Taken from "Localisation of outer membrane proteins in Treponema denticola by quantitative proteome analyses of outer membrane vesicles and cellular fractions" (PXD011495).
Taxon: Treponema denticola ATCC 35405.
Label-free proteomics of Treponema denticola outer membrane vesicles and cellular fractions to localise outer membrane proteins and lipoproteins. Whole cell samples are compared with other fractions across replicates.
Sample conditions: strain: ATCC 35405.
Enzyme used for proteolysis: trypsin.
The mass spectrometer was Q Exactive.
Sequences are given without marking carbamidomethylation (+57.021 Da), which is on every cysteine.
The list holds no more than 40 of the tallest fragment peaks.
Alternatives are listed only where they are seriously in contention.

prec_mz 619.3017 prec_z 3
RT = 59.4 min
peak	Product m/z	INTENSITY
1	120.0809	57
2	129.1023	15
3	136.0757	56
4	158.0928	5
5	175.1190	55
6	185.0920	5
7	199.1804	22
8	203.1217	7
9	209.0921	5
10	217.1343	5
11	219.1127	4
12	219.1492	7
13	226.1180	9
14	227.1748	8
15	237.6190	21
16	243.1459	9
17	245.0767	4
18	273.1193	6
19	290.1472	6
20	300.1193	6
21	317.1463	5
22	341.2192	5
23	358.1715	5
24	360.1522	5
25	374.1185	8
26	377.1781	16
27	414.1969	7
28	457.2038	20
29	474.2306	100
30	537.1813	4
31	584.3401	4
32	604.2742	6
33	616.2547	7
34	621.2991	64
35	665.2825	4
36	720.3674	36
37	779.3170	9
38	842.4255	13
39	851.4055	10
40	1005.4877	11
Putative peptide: LINKDEEYMVFPSDR
Confidence: 99%
PTMs: none
Molecular formula: C82H126N20O27S
Calculated monoisotopic mass: 1854.8822 Da
Mass error: +0.6 ppm
Share of listed intensity explained: 87%
Cleavages seen: 11 of 14
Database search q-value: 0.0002
Protein match: Conserved domain protein (TDE_1664, Q73M46)
Protein positions: 227-241
Peaks accounted for: 120.0809 = imm. F | 136.0757 = imm. Y | 158.0928 = y1-17 | 175.1190 = y1 | 185.0920 = int(PS) | 199.1804 = a2 | 227.1748 = b2 | 237.6190 = y4^2+ | 243.1459 = int(NK) | 245.0767 = int(DE) | 273.1193 = y2-17 | 290.1472 = y2 | 300.1193 = int(PSD) | 341.2192 = b3 | 358.1715 = int(NKD) | 360.1522 = y3-17 | 374.1185 = int(DEE) | 377.1781 = y3 | 457.2038 = y4-17 | 474.2306 = y4 | 537.1813 = int(DEEY) | 584.3401 = b5 | 604.2742 = y5-17 | 621.2991 = y5 | 720.3674 = y6 | 842.4255 = b7 | 851.4055 = y7 | 1005.4877 = b8